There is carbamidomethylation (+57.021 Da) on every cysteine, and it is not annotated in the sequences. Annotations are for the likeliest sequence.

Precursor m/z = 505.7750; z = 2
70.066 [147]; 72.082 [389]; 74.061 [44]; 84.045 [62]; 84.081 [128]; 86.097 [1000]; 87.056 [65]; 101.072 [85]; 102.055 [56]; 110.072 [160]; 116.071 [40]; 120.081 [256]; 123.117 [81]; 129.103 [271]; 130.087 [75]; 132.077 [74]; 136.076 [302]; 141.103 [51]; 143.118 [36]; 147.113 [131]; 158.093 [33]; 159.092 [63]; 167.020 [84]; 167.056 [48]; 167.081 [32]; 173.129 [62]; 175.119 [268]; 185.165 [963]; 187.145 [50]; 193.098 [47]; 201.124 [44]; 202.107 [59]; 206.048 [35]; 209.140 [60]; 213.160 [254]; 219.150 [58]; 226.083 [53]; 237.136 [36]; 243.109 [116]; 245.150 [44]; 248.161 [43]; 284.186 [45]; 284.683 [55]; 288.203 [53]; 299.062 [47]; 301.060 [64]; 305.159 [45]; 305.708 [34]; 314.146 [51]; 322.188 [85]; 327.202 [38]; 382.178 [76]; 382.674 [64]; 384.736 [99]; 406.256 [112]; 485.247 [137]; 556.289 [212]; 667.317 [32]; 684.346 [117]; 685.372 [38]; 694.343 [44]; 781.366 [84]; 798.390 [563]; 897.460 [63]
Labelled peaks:
175.119  y1
322.188  y2
485.247  y3
556.289  y4
684.346  y5
798.390  y6
897.460  y7
213.160  b2
327.202  b3
158.093  y1-NH3
305.159  y2-NH3
667.317  y5-NH3
781.366  y6-NH3
185.165  a2
243.109  int. NQ
314.146  int. NQA
382.178  int. AYF
72.082  immonium V
84.045  immonium Q-NH3
86.097  immonium L/I
87.056  immonium N
101.072  immonium Q
120.081  immonium F
136.076  immonium Y
Best match: LVNQAYFR (confident, 99%)
Modifications: none
Formula: C47H71N13O12
Share of listed intensity explained: 66%
Bond coverage: 7 of 7
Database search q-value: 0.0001
Protein: FtsH protease (FTSH, D8LBE1)
Location: 665-672
Organism: Ectocarpus siliculosus
Precursor neutral mass: 1009.535 Da
Order taken from the database: none

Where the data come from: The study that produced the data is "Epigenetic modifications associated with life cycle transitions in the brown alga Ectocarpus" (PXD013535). Sample species: Ectocarpus siliculosus. Sample conditions: strain: Ec32; material: histones from isolated nuclei; extract: acid-extracted histones, SDS-PAGE gel band, protease digest. Peptides were produced with trypsin as the protease. MS2 spectra: HCD, acquired on Q Exactive HF-X.